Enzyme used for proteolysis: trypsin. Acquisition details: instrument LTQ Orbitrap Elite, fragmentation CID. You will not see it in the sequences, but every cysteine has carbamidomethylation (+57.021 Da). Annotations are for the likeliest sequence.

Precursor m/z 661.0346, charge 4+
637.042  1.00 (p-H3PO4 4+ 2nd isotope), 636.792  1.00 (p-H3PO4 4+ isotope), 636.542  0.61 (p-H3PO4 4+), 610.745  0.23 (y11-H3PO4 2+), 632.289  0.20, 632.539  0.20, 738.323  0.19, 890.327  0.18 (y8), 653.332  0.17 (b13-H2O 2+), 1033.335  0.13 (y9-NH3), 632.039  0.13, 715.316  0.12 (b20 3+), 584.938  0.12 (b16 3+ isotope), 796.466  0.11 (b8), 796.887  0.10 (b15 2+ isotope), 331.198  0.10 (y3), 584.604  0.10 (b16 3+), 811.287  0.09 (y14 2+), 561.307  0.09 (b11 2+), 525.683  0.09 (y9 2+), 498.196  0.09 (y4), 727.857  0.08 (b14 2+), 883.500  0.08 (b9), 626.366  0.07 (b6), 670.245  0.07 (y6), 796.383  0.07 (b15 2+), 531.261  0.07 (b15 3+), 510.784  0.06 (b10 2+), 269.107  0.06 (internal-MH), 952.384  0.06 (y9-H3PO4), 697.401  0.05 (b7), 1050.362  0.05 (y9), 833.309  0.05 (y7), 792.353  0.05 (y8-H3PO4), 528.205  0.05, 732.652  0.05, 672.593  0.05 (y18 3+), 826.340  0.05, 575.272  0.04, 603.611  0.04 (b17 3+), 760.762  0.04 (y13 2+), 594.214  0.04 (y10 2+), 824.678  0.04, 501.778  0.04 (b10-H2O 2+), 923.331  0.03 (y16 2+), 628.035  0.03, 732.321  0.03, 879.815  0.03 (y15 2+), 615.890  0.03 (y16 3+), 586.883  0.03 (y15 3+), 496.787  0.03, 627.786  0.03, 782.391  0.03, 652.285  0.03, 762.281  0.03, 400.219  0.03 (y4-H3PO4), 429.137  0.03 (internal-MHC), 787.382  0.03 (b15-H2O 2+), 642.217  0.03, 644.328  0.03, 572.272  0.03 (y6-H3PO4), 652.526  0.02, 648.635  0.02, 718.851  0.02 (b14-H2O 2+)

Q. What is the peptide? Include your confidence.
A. AVGRLEAVSHTSDMHCGYGDS[Phospho]PSK
Reliability: highly likely, 95%
Other candidates: none